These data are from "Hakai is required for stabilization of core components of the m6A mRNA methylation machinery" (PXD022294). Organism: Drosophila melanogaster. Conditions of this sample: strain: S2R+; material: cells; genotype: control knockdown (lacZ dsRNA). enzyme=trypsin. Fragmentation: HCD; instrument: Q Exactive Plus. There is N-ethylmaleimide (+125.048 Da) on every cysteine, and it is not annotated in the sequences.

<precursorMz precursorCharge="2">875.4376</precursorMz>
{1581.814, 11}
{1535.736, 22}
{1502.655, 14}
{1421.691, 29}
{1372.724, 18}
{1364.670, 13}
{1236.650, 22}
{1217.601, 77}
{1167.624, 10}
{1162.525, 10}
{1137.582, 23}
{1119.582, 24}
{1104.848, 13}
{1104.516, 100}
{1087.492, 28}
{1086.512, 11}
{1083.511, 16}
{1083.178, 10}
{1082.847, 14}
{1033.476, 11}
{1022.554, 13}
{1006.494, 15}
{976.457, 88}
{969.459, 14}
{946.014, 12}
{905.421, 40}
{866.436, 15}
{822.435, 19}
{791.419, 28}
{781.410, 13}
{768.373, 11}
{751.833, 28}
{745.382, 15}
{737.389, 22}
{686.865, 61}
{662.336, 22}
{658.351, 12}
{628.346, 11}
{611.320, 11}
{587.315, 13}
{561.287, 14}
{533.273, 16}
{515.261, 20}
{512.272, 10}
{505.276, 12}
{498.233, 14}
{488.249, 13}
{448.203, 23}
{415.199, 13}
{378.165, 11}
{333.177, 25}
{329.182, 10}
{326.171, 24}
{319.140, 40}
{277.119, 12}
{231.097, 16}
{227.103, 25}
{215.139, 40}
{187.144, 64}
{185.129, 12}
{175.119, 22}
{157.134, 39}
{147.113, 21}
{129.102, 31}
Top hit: TLNGFLQANETIDGEK
Assignment confidence: almost certain, 99%
Other contenders: none
Molecular formula: C75H120N20O28; Monoisotopic mass: 1748.8581 Da; Intensity explained: 54%; Cleavages seen: 12 of 15; Protein's organism: Drosophila melanogaster; Neutral mass: 1748.861 Da
Labelled peaks: 129.102: y1-H2O | 147.113: y1 | 187.144: a2 | 215.139: b2 | 231.097: int(ET) | 319.140: int(NGF) | 329.182: b3 | 333.177: y3 | 448.203: y4 | 505.276: a5 | 515.261: b5-H2O | 533.273: b5 | 561.287: y5 | 628.346: b6-H2O | 662.336: y6 | 768.373: y14++ | 866.436: parent-H2O++ | 905.421: y8 | 976.457: y9 | 1086.512: y10-H2O | 1087.492: y10-NH3 | 1104.516: y10 | 1217.601: y11 | 1364.670: y12 | 1421.691: y13 | 1535.736: y14